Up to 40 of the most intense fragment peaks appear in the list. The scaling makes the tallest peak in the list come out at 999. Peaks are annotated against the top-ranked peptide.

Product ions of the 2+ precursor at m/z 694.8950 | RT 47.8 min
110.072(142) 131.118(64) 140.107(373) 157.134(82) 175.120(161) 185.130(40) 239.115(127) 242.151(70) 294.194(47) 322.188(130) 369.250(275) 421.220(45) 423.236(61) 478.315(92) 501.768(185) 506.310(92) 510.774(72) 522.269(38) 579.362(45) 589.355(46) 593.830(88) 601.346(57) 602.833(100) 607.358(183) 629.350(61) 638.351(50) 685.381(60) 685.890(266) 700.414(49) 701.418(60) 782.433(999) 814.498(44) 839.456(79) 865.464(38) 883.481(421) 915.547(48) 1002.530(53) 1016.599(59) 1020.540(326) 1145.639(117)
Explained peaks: y1 = 175.120 | y6 = 685.381 | y7 = 782.433 | y8 = 883.481 | y9 = 1020.540 | y9(2+) = 510.774 | y10(2+) = 602.833 | y11(2+) = 638.351 | b2 = 185.130 | b3 = 369.250 | b4 = 506.310 | b5 = 607.358 | y8-H2O = 865.464 | y9-H2O = 1002.530 | y9-H2O(2+) = 501.768 | y10-H2O(2+) = 593.830 | y11-H2O(2+) = 629.350 | a2 = 157.134 | a4 = 478.315 | a5 = 579.362 | precursor-H2O(2+) = 685.890 | internal HT = 239.115 | internal K[Propionyl]H-CO = 294.194 | internal K[Propionyl]H = 322.188 | internal K[Propionyl]HT = 423.236 | H immonium = 110.072
Best match: LAK[Propionyl]HTPGGPWIR
Estimated confidence: probable, 90%
Formula: C65H101N19O15; Calculated monoisotopic mass: 1387.7725 Da; Error: +2.2 ppm; Matched intensity: 79%; Bonds covered: 7 of 11; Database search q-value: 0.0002; From protein: Mannose-1-phosphate guanylyltransferase regulatory subunit alpha (GMPPA, Q96IJ6); Order taken from the database: G7-I11

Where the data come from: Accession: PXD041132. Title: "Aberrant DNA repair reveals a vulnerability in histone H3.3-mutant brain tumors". Sampled organism(s): Homo sapiens. The study asks how pediatric glioma histone H3.3 mutations (K27M, G34R, G34V) affect histone modifications alongside aberrant DNA repair. U2OS cells expressing SNAP-tagged wild-type or mutant H3.3 were extracted, and histone bands were profiled for post-translational modifications by label-free LC-MS/MS, with solvent blanks included. Sample conditions: strain: U2OS; material: cells (histone gel bands from total extract). Digestion was done with trypsin. MS/MS on Q Exactive HF, fragmentation by HCD.